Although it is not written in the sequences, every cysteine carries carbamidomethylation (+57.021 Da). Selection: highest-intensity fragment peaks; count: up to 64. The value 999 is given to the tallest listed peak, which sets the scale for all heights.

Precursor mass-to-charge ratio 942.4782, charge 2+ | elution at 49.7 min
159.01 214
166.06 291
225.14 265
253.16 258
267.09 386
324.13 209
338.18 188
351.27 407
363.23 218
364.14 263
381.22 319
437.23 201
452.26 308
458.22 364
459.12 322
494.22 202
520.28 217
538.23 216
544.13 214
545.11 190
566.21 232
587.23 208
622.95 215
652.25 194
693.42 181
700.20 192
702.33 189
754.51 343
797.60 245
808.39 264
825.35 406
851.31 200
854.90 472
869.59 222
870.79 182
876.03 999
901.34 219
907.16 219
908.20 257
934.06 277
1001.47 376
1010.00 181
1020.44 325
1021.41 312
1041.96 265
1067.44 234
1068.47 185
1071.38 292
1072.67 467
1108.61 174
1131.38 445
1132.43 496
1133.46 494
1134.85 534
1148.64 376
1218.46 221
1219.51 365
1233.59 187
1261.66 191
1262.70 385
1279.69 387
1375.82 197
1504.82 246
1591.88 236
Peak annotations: 166.06: y1 | 267.09: y2 | 381.22: y3 | 225.14: b2 | 338.18: b3 | 452.26: b4 | 808.39: b8 | 1020.44: b10 | 1261.66: b12 | 363.23: y3-H2O | 364.14: y3-NH3
Ranked matches:
  SHINPTGTVLLQLENTM[Oxidation] | very strong, 99%
Modified residues: oxidation on M17
Calculated mass: 1882.9459 Da
Mass error: -2.1 ppm
Cleavages seen: 9 of 16
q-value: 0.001
Protein match: Alpha-galactosidase A (GLA, P06280)
Residues: 405-421
Protein's organism: Homo sapiens
Measured neutral mass: 1882.942 Da
Residues the ladder does not order: S1-H2, P5-T8, V9-L10, L11-Q12, L13-E14

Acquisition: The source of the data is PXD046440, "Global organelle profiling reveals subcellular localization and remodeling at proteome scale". Species in the dataset: Homo sapiens and Human coronavirus OC43. Recorded for this sample: strain: HEK293; material: cells. Digestion protease: trypsin. Tandem mass spectra were obtained on Orbitrap Fusion Lumos by means of HCD fragmentation. Fragment m/z values are accurate only to about 0.5.